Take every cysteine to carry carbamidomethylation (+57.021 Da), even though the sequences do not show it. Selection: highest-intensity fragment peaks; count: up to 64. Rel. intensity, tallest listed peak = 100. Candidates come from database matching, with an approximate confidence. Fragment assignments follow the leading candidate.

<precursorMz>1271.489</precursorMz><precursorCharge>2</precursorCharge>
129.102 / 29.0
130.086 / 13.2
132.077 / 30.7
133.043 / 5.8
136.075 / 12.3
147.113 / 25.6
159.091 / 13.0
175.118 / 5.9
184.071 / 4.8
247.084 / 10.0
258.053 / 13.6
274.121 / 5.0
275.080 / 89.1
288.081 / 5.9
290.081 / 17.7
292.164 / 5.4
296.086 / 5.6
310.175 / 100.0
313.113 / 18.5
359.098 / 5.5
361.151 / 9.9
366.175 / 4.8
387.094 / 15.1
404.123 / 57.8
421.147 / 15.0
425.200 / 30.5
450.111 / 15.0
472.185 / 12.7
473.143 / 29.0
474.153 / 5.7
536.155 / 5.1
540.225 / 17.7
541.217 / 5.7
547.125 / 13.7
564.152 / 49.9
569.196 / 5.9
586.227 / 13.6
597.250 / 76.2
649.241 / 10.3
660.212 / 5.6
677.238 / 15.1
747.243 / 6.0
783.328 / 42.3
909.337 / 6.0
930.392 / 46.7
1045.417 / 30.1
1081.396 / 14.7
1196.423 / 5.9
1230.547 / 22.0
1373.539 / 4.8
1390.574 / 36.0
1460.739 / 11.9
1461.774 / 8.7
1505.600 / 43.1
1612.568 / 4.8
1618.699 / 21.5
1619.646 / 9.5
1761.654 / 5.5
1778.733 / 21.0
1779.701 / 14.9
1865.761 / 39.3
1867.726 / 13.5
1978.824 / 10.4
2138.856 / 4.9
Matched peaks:
- 147.113: y1
- 310.175: y2
- 425.200: y3
- 540.225: y4
- 597.250: y5
- 783.328: y6
- 930.392: y7
- 1045.417: y8
- 1230.547: y10
- 1390.574: y11
- 1505.600: y12
- 1618.699: y13
- 1778.733: y14
- 1865.761: y15
- 1978.824: y16
- 2138.856: y17
- 275.080: b2
- 404.123: b3
- 564.152: b4
- 677.238: b5
- 1612.568: b13
- 129.102: y1-H2O
- 130.086: y1-NH3
- 292.164: y2-H2O
- 1373.539: y11-NH3
- 258.053: b2-NH3
- 387.094: b3-NH3
- 547.125: b4-NH3
- 660.212: b5-NH3
- 747.243: b6-NH3
- 247.084: a2
- 536.155: a4
- 649.241: a5
- 274.121: internal-CL
- 288.081: internal-GDD
- 290.081: internal-CE
- 361.151: internal-CLS
- 450.111: internal-CEC
- 133.043: imm(C(cam))
- 136.075: imm(Y)
- 159.091: imm(W)
Call: NCECLSCIDCGKDFWGDDYK (prob. 0.99)
PTMs: only the fixed ones | Elemental formula: C105H152N28O38S4 | Calculated monoisotopic mass: 2540.9705 Da | Cleavages seen: 17 of 19 | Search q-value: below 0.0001 | Species: Mus musculus

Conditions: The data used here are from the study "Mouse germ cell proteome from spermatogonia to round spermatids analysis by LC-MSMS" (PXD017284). Species of origin: Mus musculus. Proteolysis was carried out with trypsin. These are HCD spectra acquired on Q Exactive HF.